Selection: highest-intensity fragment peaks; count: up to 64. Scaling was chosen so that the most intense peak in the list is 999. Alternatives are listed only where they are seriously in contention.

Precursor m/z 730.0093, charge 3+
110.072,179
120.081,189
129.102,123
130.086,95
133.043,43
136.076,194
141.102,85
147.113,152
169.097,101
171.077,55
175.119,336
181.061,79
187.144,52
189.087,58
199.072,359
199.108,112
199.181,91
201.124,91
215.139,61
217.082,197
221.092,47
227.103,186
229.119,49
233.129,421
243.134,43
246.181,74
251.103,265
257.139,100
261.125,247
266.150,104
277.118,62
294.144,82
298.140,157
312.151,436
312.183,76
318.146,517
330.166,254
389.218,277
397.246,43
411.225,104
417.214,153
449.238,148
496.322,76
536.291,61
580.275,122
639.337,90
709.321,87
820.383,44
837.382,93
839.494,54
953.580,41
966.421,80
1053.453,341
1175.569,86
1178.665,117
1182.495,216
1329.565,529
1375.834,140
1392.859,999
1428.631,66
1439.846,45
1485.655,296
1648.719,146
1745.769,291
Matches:
1. ESLIPYGVFESEQEMHHR (99%)
Modifications: none | Precursor error: +0.3 ppm | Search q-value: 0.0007 | Protein: Poly(A) polymerase (LOC118276645, A0A2H1VVS6) | Residues: 60-77 | Protein's organism: Spodoptera frugiperda | Measured neutral mass: 2187.006 Da | Residues whose order the peaks leave open: E1-S2
Fragment annotation:
immonium H: 110.072
immonium F: 120.081
immonium Y: 136.076
y1: 175.119
a2: 189.087
b2-H2O: 199.072
internal SL: 201.124
b2: 217.082
internal YG: 221.092
internal PY-CO: 233.129
internal PY: 261.125
internal FE: 277.118
internal PYG: 318.146
b3: 330.166
internal PYGV: 417.214
y3: 449.238
y4: 580.275
y5: 709.321
y6: 837.382
y7: 966.421
y8: 1053.453
y9: 1182.495
y10: 1329.565
y11: 1428.631
y12: 1485.655
y13: 1648.719
y14: 1745.769

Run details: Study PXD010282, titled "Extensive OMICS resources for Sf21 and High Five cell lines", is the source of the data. The study's record names Spodoptera frugiperda and Trichoplusia ni. Recorded for this sample: strain: Sf21; material: cells; extract: tryptic peptides, high pH reversed-phase prefractionated; method: MaxQuant Andromeda peak list, HCD FTMS. The digest was prepared with trypsin. The software merged each recognised isotope cluster into one peak at charge 1.